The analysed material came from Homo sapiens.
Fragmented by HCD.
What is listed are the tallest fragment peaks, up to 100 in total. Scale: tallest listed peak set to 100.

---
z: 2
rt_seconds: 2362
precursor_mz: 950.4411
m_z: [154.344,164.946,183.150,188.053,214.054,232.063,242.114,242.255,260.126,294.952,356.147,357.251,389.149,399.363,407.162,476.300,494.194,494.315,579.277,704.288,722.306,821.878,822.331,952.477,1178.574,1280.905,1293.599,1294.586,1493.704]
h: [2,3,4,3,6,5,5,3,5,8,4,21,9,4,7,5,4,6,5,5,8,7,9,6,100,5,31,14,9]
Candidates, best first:
  SATM[+15.9949]SLDPEEEAEHPIK (prob. 99%)
Modifications: oxidation on M4
Calculated monoisotopic mass: 1898.8568 Da
Precursor error: +5.7 ppm
Explained intensity: 70%
Source protein: Protein-glutamine gamma-glutamyltransferase E (TGM3, Q08188)
Protein positions: 538-554
Residues the ladder does not order: S1-T3, P8-E9, E10-E13, P15-K17
Explained peaks:
mz,ion
357.25,y(3)
494.32,y(4)
952.48,y(8)
1178.57,y(10)
1293.60,y(11)
260.13,b(3)
407.16,b(4)
494.19,b(5)
722.31,b(7)
476.30,y(4)-H2O
242.11,b(3)-H2O
389.15,b(4)-H2O
356.15,internal PEE